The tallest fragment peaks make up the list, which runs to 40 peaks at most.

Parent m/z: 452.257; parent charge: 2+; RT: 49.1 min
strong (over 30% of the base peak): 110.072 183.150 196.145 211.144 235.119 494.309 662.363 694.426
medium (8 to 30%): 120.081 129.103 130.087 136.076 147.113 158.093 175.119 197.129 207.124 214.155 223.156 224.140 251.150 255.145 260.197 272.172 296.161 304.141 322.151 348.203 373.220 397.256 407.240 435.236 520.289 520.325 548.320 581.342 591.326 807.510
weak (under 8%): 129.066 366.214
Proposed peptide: QLAAFTPR [near certain, 99%]
Molecular formula: C41H66N12O11
Intensity explained: 25%
Cleavages seen: 6 of 7
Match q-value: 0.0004
From protein: Transmembrane protein 201 (Tmem201, A2A8U2)
Organism: Mus musculus
Order taken from the database: Q1-L2
Fragment assignments: y1 175.119; y2 272.172; y3 373.220; y4 520.289; y5 591.326; y6 662.363; y1-NH3 158.093; y2-NH3 255.145; b2-H2O 224.140; b4-H2O 366.214; a2 214.155; imm. F 120.081

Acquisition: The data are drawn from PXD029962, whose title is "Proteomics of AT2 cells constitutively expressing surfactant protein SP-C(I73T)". The specimen is from Mus musculus. Sample conditions: strain: C57BL/6J; material: isolated lung alveolar type 2 cells; genotype: wild type (WT/CreERT). Digestion was done with trypsin. Instrument: Q Exactive HF (fragmentation by HCD).